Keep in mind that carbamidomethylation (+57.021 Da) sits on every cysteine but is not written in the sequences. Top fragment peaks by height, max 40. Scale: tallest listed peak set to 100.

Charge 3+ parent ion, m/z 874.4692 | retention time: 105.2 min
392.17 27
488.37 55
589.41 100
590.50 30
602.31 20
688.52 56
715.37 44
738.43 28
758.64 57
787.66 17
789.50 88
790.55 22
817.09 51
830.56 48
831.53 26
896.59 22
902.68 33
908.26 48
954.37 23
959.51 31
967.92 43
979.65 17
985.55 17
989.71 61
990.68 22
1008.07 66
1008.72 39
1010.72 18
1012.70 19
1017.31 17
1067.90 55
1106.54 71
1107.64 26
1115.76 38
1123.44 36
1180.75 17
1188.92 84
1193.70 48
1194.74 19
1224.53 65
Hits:
#1 LMFPILDEFSPTQLSLTVTELAR (very strong, 99%)
Chemical formula: C120H193N27O36S
Precursor error: +1.4 ppm
Share of listed intensity explained: 90%
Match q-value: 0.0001
Protein: RNA-editing substrate-binding complex 8 protein HEAT repeats domain-containing protein (Tb10.6k15.0150, Q389W4)
Residues: 141-163
Peak assignments: 392.17 (b3); 488.37 (y4); 589.41 (y5); 590.50 (y5 13C); 602.31 (b5); 688.52 (y6); 715.37 (b6 or y13++); 758.64 (y14++); 789.50 (y7); 790.55 (y7 13C); 817.09 (b14++); 830.56 (b7); 831.53 (b7 13C); 896.59 (y16++); 902.68 (y8); 908.26 (b16-H2O++); 954.37 (y17++); 959.51 (b8); 967.92 (b17++); 989.71 (y9); 990.68 (y9 13C); 1008.07 (b18-H2O++); 1010.72 (y18++); 1017.31 (b18++); 1067.90 (b19++); 1106.54 (b9); 1107.64 (b9 13C); 1115.76 (y20++); 1123.44 (b20-H2O++); 1188.92 (b21++); 1193.70 (b10); 1194.74 (b10 13C); 1224.53 (b22++)

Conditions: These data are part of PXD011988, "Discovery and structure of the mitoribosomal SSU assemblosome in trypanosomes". The biological material was derived from Trypanosoma brucei brucei TREU927. The sample: strain: TREU927; material: affinity-purified mitoribosomal small subunit assembly intermediate. Protease: trypsin. For these measurements the instrument was LTQ Orbitrap Elite. Fragments were measured at unit resolution, so match them within 0.5 m/z.